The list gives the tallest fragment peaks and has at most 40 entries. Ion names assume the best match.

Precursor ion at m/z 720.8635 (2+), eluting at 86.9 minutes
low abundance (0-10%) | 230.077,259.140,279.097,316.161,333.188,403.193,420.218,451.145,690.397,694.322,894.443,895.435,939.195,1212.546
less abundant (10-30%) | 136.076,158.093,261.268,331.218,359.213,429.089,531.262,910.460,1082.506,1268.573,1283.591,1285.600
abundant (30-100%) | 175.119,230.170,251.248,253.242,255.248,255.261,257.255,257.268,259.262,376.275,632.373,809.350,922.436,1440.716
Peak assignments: b5 809.350 | cleaved tag 230.170 | parent 1440.716 | y6 632.373 | b6 922.436 | y1 175.119 | b3 531.262 | y8 910.460 | y10 1082.506 | imm. Y 136.076 | y1-NH3 158.093 | a1 331.218 | b1 359.213 | y4-NH3 403.193 | y2-NH3 259.140 | GDYD internal 451.145 | a6 894.443 | y3 333.188 | b4 694.322 | y3-NH3 316.161 | y4 420.218
Candidates, best first:
  [+229.1629]-EGDYDLVSGTR | 99%
Precursor mass error: +2.0 ppm; Share of listed intensity explained: 44%; Source protein: Dolichol-phosphate mannosyltransferase subunit 1 (A0A3Q2E0M9); Position in protein: 127-137; Organism: Cyprinodon variegatus; Neutral mass: 1439.712 Da; Order taken from the database: G2-D3, G9-T10

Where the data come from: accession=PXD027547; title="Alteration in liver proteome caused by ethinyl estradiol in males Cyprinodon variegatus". Sample organism: Cyprinodon variegatus. Conditions of this sample: run type: fraction series; material: liver; sex: male; TMT mix: 5 ethinyl estradiol 100 ng/L pools and 5 solvent control (DMSO) pools; time: 7 days exposure. Digestion enzyme: trypsin. The experiment used LTQ Orbitrap Elite as its mass spectrometer.